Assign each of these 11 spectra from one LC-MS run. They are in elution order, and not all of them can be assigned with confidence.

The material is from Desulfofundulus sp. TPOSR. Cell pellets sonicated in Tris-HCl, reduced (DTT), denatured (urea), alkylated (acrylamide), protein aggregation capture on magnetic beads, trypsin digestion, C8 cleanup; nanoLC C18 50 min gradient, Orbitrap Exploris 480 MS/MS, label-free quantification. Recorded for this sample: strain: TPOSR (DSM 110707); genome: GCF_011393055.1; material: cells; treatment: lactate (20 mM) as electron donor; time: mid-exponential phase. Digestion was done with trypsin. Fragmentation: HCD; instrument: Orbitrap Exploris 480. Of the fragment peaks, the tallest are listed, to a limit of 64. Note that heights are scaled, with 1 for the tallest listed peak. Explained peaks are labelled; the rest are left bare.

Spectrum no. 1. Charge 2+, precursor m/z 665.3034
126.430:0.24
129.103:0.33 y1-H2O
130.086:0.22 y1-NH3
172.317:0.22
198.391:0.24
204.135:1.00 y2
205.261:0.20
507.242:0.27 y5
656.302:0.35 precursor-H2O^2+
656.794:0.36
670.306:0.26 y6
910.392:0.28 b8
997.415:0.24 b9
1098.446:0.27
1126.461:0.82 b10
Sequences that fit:
* SGREETYSSEGK (confidence 0.90)
Calculated monoisotopic mass: 1328.5844 Da
Matched intensity: 71%
Source protein: Carboxyl-terminal processing protease (SAMN02745219_00570, A0A1M6C2D3)
Protein positions: 268-279

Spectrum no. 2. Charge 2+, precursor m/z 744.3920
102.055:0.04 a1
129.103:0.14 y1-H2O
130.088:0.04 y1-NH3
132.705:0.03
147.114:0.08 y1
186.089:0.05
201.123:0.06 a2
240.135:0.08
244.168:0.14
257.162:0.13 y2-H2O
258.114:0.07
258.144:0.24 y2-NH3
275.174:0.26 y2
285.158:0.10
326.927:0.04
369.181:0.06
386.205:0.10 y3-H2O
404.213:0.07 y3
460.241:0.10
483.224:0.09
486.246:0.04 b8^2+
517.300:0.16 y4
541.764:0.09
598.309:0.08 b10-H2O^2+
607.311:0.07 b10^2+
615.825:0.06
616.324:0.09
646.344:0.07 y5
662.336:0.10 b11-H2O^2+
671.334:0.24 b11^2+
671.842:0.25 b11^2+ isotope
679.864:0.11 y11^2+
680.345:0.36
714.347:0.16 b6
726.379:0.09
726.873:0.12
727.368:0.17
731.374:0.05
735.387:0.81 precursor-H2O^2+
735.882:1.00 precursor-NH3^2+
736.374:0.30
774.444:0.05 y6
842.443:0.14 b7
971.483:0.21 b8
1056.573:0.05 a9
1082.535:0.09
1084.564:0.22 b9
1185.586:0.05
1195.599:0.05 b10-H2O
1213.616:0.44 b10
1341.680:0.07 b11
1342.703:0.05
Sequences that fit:
* EVAREEKELEQK (confidence 0.99)
Calculated monoisotopic mass: 1486.7627 Da
Matched intensity: 71%
Source protein: Predicted nucleotidyltransferase (SAMN02745219_02783, A0A1M6K3R1)
Protein positions: 14-25

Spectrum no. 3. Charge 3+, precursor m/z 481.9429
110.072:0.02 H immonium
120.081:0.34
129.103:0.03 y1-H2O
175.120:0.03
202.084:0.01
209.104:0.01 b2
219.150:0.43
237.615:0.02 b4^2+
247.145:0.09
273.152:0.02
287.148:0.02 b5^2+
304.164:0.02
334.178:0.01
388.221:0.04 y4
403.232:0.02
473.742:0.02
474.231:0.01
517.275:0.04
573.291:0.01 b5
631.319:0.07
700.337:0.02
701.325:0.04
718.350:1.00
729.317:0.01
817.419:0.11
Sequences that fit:
* HAHQVLEKIPGSK (confidence 0.90)
Calculated monoisotopic mass: 1442.7994 Da
Matched intensity: 6%
Another precursor seems to contribute: FVSNNVER, 2+, precursor 482.75. Ions: 175.120 y1; 247.145 b2; 304.164 y2; 334.178 b3; 403.232 y3; 517.275 y4; 631.319 y5; 718.350 y6; 817.419 y7

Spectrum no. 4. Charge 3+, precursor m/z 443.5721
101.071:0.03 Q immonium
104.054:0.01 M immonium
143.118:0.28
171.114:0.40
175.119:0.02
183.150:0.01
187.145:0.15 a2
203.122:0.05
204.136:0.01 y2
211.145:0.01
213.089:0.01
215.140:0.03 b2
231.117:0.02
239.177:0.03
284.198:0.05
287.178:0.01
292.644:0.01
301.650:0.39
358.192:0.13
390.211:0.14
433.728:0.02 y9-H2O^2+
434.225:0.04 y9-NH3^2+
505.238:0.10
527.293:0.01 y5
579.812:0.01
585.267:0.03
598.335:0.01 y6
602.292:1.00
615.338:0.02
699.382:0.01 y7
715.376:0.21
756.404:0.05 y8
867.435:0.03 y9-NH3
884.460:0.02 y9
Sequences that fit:
* TIMVQGTASHVGK (confidence 0.90)
Calculated monoisotopic mass: 1327.6918 Da
Matched intensity: 13%

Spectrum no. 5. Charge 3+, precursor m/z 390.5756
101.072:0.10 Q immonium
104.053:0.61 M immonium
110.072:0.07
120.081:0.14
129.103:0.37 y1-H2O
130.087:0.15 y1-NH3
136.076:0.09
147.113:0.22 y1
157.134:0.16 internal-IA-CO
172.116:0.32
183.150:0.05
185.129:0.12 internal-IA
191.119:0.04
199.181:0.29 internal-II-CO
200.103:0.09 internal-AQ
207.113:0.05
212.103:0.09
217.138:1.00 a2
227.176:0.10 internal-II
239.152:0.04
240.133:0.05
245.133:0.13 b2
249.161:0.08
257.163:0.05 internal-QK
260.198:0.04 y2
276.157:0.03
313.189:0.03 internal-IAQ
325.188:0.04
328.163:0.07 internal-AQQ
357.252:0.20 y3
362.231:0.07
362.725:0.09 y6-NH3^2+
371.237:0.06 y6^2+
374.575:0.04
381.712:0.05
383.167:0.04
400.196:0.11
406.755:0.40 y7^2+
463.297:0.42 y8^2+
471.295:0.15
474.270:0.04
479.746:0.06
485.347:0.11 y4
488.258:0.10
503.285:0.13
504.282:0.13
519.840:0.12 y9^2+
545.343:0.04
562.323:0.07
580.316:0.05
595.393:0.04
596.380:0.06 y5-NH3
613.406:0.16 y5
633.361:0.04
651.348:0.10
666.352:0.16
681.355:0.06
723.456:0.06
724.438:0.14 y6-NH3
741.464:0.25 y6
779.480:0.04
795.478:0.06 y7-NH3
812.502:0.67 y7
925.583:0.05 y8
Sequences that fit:
* MIIAQQKPIK (confidence 0.99)
Calculated monoisotopic mass: 1168.7002 Da
Matched intensity: 70%

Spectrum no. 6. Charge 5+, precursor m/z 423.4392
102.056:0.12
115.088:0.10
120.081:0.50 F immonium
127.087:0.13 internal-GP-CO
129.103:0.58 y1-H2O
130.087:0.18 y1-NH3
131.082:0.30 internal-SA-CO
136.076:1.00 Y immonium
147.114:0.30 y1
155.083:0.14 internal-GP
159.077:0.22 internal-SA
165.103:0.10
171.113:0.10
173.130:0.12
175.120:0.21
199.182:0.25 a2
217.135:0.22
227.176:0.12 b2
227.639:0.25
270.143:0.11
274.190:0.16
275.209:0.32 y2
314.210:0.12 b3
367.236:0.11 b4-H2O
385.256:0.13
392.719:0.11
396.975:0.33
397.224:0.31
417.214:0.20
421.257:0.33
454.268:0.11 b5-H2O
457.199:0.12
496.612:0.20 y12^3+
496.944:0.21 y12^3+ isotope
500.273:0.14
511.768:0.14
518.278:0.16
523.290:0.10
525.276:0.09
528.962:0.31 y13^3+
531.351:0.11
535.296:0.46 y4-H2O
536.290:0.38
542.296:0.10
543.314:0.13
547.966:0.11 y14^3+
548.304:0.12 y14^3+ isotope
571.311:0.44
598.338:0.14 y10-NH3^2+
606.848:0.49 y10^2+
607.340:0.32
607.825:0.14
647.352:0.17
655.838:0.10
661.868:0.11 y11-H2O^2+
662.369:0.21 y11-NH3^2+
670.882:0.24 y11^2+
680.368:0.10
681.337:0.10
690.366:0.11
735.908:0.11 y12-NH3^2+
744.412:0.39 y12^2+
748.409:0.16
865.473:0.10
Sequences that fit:
* ILSASGPFQGHLVRPYDKK (confidence 0.99)
Calculated monoisotopic mass: 2112.1480 Da
Matched intensity: 55%
Source protein: Heterodisulfide reductase subunit A (SAMN02745219_00967, A0A1M6DM15)
Protein positions: 211-229

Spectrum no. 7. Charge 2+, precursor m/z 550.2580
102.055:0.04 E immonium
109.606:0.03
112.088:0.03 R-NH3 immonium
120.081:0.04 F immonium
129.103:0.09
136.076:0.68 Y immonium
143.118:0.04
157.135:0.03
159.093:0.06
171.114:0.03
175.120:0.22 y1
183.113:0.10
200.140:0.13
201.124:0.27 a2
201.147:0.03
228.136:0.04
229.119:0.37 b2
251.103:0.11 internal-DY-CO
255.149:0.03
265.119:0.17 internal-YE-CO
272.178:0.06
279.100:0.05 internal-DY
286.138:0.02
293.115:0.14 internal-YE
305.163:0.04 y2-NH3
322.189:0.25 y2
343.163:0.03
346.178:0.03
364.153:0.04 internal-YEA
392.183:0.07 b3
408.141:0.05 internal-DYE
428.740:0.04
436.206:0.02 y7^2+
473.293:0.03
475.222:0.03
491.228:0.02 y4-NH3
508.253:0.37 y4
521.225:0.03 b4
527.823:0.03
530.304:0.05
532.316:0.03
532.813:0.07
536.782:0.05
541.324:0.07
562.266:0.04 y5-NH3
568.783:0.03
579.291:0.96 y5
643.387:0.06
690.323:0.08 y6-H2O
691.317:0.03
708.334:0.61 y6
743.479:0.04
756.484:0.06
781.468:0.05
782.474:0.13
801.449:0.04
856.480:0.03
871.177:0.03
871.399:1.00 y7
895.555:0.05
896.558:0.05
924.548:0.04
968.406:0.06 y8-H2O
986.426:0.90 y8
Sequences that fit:
* IDYEAGEFR (confidence 0.99)
Calculated monoisotopic mass: 1098.4982 Da
Matched intensity: 79%
Source protein: Pyruvate, phosphate dikinase (SAMN02745219_00017, A0A1M6A5N3)
Protein positions: 474-482

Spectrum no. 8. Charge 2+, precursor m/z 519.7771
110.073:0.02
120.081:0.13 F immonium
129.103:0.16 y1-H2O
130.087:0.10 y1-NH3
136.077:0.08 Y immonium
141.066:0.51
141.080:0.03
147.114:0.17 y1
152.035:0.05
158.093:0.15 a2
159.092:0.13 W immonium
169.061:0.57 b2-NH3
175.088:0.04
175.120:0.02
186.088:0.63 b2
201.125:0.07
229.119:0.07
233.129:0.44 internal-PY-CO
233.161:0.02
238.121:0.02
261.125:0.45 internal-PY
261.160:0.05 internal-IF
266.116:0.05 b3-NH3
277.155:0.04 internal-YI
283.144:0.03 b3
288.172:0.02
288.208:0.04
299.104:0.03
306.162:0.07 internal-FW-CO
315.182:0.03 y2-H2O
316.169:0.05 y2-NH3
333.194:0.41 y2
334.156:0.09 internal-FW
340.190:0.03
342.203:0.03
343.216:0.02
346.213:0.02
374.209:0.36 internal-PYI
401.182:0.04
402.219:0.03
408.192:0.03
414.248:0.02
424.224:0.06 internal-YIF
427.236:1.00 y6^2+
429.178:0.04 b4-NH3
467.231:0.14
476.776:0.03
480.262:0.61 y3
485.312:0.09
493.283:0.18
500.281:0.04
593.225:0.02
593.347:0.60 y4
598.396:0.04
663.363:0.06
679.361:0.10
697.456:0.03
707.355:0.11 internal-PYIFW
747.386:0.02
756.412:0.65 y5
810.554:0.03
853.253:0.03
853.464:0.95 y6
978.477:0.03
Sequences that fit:
* ANPYIFWK (confidence 0.99)
Calculated monoisotopic mass: 1037.5335 Da
Matched intensity: 80%

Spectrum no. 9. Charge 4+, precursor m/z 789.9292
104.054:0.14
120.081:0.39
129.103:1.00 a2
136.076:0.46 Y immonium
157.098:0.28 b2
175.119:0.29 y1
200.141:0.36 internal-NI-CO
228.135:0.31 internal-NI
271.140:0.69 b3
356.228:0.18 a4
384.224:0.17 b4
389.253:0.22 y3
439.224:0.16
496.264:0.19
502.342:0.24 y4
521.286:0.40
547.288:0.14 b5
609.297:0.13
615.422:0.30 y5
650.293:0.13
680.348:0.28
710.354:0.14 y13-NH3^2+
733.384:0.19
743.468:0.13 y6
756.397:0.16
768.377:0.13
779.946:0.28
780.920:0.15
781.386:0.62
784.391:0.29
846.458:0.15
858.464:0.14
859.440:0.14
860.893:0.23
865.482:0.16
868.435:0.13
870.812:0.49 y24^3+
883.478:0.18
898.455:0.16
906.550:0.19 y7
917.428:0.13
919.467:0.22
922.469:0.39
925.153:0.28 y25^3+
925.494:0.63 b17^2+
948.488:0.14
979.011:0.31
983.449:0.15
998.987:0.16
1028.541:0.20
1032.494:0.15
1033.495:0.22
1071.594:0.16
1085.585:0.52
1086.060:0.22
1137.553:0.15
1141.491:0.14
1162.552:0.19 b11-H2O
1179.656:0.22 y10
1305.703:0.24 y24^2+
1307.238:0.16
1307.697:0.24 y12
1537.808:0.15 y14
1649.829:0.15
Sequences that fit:
* GVNIYPGQVDHVLKVTEGAGSEYQIILTR (confidence 0.90)
Calculated monoisotopic mass: 3155.6615 Da
Matched intensity: 47%
Source protein: Phenylacetate-coenzyme A ligase (SAMN02745219_00225, A0A1M6APC6)
Protein positions: 336-364

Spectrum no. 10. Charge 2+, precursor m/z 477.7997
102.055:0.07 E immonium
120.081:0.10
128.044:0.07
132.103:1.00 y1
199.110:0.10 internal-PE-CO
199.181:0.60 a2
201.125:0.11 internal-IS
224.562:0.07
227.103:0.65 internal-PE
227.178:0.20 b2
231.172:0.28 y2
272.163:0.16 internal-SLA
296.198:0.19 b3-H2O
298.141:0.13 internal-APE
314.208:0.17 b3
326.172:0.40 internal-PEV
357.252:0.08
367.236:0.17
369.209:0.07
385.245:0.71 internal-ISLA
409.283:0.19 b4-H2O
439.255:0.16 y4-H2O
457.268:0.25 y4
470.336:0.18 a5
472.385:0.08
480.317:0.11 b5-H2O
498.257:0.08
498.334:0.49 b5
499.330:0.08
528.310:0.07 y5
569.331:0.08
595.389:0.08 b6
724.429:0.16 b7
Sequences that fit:
* IISLAPEVI (confidence 0.99)
Calculated monoisotopic mass: 953.5797 Da
Matched intensity: 88%

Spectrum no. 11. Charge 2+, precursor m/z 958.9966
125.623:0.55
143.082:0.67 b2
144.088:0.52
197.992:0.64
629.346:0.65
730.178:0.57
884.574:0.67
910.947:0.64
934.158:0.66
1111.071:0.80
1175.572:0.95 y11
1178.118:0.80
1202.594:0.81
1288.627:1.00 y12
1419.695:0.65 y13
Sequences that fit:
* AAELLMLMAEDLGVDTPK (confidence 0.60)